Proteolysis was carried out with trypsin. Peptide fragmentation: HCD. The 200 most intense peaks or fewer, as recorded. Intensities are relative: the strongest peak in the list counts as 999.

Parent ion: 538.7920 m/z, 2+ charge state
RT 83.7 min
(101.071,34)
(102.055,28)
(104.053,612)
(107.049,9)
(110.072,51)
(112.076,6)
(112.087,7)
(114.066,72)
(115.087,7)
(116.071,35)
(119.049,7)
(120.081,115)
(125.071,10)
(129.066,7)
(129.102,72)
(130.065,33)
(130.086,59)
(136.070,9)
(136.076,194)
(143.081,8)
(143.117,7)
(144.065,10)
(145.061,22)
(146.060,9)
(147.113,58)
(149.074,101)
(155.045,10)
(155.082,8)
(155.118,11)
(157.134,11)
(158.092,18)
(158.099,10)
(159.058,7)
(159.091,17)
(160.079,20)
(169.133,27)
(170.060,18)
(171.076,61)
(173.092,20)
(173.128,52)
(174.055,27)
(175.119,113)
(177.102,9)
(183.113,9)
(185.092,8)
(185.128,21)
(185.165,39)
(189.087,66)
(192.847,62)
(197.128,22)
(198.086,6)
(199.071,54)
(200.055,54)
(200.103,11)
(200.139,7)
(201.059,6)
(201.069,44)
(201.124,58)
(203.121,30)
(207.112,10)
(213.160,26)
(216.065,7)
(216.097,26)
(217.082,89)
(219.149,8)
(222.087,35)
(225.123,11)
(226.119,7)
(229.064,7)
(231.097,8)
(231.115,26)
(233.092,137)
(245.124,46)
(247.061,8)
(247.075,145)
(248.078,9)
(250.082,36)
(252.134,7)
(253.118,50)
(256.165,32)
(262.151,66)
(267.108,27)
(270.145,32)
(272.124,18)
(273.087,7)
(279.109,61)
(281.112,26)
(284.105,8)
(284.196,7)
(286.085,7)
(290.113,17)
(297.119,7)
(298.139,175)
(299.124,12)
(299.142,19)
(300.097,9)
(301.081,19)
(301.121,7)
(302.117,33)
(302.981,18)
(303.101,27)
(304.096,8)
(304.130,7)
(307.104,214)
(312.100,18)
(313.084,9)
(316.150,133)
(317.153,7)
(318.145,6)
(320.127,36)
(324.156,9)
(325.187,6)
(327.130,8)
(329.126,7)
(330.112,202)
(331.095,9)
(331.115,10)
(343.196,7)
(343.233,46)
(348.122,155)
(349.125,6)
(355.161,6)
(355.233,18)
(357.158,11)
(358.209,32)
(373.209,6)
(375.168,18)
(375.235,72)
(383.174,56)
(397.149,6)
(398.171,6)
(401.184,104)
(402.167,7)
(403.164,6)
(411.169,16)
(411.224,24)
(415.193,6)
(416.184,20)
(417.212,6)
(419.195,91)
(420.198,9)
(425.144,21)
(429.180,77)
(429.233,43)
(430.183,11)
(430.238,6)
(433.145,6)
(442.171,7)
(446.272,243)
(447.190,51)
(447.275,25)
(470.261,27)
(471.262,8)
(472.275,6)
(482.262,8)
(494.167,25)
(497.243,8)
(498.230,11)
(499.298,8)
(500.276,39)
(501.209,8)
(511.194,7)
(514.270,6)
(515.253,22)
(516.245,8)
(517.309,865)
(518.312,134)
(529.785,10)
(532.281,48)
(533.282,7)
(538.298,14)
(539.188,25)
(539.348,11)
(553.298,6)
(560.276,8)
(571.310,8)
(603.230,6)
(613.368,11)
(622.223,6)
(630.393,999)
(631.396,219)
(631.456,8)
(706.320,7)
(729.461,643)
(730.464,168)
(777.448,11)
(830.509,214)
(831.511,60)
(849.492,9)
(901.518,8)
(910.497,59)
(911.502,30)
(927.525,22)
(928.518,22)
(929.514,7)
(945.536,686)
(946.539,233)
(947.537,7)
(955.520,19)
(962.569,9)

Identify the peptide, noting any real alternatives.
MN[Deamidated]TVIAALSR
How sure: 99%

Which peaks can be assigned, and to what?
104.053 [imm(M)], 112.087 [imm(R-NH3)], 115.087 [internal AA-CO], 143.081 [internal AA], 157.134 [internal IA-CO], 158.092 [y1-NH3], 173.128 [internal TV-CO], 175.119 [y1], 183.113 [internal TV-H2O], 185.128 [internal IA], 185.165 [internal VI-CO], 189.087 [internal N[Deamidated]T-CO], 199.071 [internal N[Deamidated]T-H2O], 201.124 [internal TV], 213.160 [internal VI], 217.082 [internal N[Deamidated]T], 229.064 [b2-H2O], 245.124 [y2-NH3], 247.075 [b2], 248.078 [b2 M+1], 256.165 [internal IAA], 262.151 [y2], 284.196 [internal VIA], 298.139 [internal N[Deamidated]TV-H2O], 299.142 [internal N[Deamidated]TV-H2O M+1], 316.150 [internal N[Deamidated]TV], 317.153 [internal N[Deamidated]TV M+1], 320.127 [a3], 330.112 [b3-H2O], 331.095 [b3-NH3], 331.115 [b3-H2O M+1], 343.196 [internal AALS], 348.122 [b3], 349.125 [b3 M+1], 355.233 [internal VIAA], 358.209 [y3-NH3], 375.235 [y3], 419.195 [a4], 420.198 [a4 M+1], 429.180 [b4-H2O], 429.233 [internal N[Deamidated]TVI], 430.183 [b4-H2O M+1], 430.238 [internal N[Deamidated]TVI M+1], 446.272 [y4], 447.190 [b4], 447.275 [y4 M+1], 499.298 [y5-H2O], 517.309 [y5], 518.312 [y5 M+1], 529.785 [precursor-H2O++], 532.281 [a5], 533.282 [a5 M+1], 560.276 [b5], 613.368 [y6-NH3], 630.393 [y6], 631.396 [y6 M+1], 729.461 [y7], 730.464 [y7 M+1], 830.509 [y8], 831.511 [y8 M+1], 927.525 [y9-H2O], 928.518 [y9-NH3], 929.514 [y9-NH3 M+1], 945.536 [y9], 946.539 [y9 M+1], 947.537 [y9 M+2]

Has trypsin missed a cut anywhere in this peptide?
None were missed.

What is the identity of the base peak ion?
Peak m/z 630.393 -> y6: the last 6 residues (IAALSR), charge 1+.